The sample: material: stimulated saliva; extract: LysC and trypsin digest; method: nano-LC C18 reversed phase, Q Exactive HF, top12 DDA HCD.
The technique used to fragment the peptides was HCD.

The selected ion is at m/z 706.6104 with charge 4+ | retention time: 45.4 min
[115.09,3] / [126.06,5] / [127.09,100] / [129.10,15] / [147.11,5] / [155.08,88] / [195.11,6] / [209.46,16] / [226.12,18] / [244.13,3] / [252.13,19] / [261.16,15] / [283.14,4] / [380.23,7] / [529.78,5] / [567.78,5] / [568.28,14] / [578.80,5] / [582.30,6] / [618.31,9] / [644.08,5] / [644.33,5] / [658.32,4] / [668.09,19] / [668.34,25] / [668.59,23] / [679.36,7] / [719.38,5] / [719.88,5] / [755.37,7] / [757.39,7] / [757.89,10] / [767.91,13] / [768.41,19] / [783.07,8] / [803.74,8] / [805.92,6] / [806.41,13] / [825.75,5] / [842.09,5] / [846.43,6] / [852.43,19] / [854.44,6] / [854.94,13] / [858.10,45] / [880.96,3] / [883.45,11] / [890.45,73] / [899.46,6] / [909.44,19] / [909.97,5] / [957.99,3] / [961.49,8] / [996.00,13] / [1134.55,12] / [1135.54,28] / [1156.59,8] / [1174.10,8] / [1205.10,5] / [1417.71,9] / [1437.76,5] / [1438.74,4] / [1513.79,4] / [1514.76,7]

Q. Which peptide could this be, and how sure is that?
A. GPPPQGGNKPQGPPPPGKPQ(deam)GPPPQGDNK
Probability: 0.99

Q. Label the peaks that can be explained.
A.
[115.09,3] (?) / [126.06,5] (?) / [127.09,100] (a2) / [129.10,15] (y1-H2O) / [147.11,5] (y1) / [155.08,88] (b2) / [195.11,6] (int(PP)) / [209.46,16] (?) / [226.12,18] (int(PQ)) / [244.13,3] (y2-NH3) / [252.13,19] (b3) / [261.16,15] (y2) / [283.14,4] (int(PQG)) / [380.23,7] (int(PPGK)) / [529.78,5] (b11++) / [567.78,5] (?) / [568.28,14] (y11++) / [578.80,5] (?) / [582.30,6] (int(PQGGNK)) / [618.31,9] (?) / [644.08,5] (?) / [644.33,5] (?) / [658.32,4] (y6) / [668.09,19] (y27++++) / [668.34,25] (y27++++ iso1) / [668.59,23] (y27++++ iso2) / [679.36,7] (?) / [719.38,5] (?) / [719.88,5] (?) / [755.37,7] (y7) / [757.39,7] (?) / [757.89,10] (y15++) / [767.91,13] (?) / [768.41,19] (?) / [783.07,8] (y24+++) / [803.74,8] (?) / [805.92,6] (?) / [806.41,13] (y16++) / [825.75,5] (y25+++) / [842.09,5] (?) / [846.43,6] (y17-NH3++) / [852.43,19] (y8) / [854.44,6] (?) / [854.94,13] (y17++) / [858.10,45] (y26+++) / [880.96,3] (?) / [883.45,11] (y18++) / [890.45,73] (y27+++) / [899.46,6] (?) / [909.44,19] (y9) / [909.97,5] (?) / [957.99,3] (b20++) / [961.49,8] (?) / [996.00,13] (y20++) / [1134.55,12] (?) / [1135.54,28] (y11) / [1156.59,8] (?) / [1174.10,8] (y24++) / [1205.10,5] (?) / [1417.71,9] (y14) / [1437.76,5] (?) / [1438.74,4] (?) / [1513.79,4] (?) / [1514.76,7] (y15)